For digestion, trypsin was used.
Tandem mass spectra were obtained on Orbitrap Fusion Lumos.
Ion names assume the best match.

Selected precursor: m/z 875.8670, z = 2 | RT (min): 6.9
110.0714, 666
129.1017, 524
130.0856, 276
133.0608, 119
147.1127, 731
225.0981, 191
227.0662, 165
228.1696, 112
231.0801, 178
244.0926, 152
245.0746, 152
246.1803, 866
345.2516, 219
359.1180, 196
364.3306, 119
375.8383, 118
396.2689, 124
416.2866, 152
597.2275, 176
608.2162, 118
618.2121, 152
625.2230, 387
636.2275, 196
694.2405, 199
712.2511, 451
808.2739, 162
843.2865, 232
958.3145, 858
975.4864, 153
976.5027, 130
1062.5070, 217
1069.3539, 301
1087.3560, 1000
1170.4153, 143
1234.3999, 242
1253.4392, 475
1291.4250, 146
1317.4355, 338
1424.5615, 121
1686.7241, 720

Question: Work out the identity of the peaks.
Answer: y1 +K 147.1127, y2 +V 246.1803, y3 +V 345.2516, y4 +A 416.2866, b2 +(ac)-SD 245.0746, b5 +QDH 625.2230, b6 +S 712.2511, b7 +M 843.2865, b8 +D 958.3145, b9 +E 1087.3560, b10 +M(ox) 1234.3999, y1-H2O 129.1017, y1-NH3 130.0856, y2-H2O 228.1696, y10-CH4SO 1062.5070, b2-H2O 227.0662, b6-H2O 694.2405, b9-H2O 1069.3539, b11-H2O 1317.4355, a5 597.2275, int(HS) 225.0981, int(DQ) 244.0926, int(DQD) 359.1180, imm H 110.0714

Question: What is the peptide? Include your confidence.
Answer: (ac)-SDQDHSMDEM(ox)TAVVK
ID confidence: secure
Close rivals: none

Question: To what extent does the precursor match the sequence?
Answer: From the calculated m/z, 875.8666, an error of +0.5 ppm follows.

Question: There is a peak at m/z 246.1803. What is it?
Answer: m/z 246.1803 represents y2, namely the last 2 residues (VK), charge 1+.

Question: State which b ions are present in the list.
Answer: b2, b5, b6, b7, b8, b9 and b10.